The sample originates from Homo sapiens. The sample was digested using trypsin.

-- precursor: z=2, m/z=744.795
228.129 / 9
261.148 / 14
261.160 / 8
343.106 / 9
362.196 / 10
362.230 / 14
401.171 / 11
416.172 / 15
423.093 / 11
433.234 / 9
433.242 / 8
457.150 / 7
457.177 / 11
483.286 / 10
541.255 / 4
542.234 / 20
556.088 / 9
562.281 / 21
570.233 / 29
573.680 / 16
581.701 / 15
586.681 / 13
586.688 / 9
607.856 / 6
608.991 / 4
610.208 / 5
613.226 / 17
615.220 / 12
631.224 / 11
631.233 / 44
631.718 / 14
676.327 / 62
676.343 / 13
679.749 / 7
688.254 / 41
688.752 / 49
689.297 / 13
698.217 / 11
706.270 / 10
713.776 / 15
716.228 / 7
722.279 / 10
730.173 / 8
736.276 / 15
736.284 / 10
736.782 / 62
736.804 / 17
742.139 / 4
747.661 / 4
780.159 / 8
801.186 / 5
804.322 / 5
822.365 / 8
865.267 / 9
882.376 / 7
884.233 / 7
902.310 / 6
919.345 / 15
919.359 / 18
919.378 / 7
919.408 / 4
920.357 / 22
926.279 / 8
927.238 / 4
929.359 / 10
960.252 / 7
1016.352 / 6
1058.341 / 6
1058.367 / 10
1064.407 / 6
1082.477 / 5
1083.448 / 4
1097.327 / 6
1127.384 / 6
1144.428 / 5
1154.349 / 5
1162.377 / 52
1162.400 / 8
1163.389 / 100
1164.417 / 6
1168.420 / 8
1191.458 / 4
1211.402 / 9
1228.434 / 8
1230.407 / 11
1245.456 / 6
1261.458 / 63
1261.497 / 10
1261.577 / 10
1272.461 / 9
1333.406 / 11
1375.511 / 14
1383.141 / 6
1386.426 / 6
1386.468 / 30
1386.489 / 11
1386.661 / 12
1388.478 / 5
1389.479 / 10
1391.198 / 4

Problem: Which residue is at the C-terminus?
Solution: Residue: lysine (K).

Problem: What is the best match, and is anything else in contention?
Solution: INVY[Phospho]Y[Phospho]NEATGGK, probability 99%

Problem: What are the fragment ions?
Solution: 261.16 = y3 | 433.24 = y5 | 562.28 = y6 | 676.33 = y7 | 919.36 = y8 | 1162.38 = y9 | 581.70 = y9^2 | 1261.46 = y10 | 631.23 = y10^2 | 1375.51 = y11 | 688.25 = y11^2 | 570.23 = b4 | 1127.38 = b8 | 1228.43 = b9 | 679.75 = y11-17^2 | 1211.40 = b9-17 | 736.28 = parent-17^2 | 457.15 = int NVY[Phospho] | 688.75 = y11^2+i

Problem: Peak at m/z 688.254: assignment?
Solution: m/z 688.254 is labelled y11^2, which refers to the last 11 residues (NVYYNEATGGK), charge 2+.

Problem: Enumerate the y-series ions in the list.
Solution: y3, y5, y6, y7, y8, y9, y10 and y11.

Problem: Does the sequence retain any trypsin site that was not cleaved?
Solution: No missed sites.

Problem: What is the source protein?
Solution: Tubulin beta-4B chain (TUBB4B, P68371), residues 47 to 58.